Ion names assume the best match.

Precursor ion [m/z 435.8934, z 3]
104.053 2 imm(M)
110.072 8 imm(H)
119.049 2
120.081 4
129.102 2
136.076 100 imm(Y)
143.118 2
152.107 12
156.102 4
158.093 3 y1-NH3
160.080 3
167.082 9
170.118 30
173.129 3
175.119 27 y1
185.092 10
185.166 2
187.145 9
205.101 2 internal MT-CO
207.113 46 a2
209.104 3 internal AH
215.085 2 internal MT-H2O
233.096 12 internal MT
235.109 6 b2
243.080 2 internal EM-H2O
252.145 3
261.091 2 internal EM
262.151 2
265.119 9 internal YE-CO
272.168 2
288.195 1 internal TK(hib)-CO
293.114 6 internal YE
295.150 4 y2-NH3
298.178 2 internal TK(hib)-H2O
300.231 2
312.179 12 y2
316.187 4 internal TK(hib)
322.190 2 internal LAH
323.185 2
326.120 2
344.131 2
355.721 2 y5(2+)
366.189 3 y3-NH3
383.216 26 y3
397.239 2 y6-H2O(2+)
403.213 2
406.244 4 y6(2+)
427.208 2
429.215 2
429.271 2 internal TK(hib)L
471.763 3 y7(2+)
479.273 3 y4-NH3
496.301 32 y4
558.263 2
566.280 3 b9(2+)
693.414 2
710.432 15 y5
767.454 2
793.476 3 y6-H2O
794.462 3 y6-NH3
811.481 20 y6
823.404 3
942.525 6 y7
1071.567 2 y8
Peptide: AYEMTK(hib)LAHR [0.90]
Modified residues: hydroxyisobutyrylation on K6
Formula: C57H92N16O17S
Protein: A-type potassium channel modulatory protein DPP6 (Dpp6, Q9Z218)
Measured neutral mass: 1304.658 Da
Order taken from the database: A1-Y2

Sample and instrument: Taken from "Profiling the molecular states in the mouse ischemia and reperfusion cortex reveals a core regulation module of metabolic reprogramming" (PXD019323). The sample under study is from Mus musculus. The proteins underwent trypsin digestion. Instrument: Q Exactive Plus, HCD.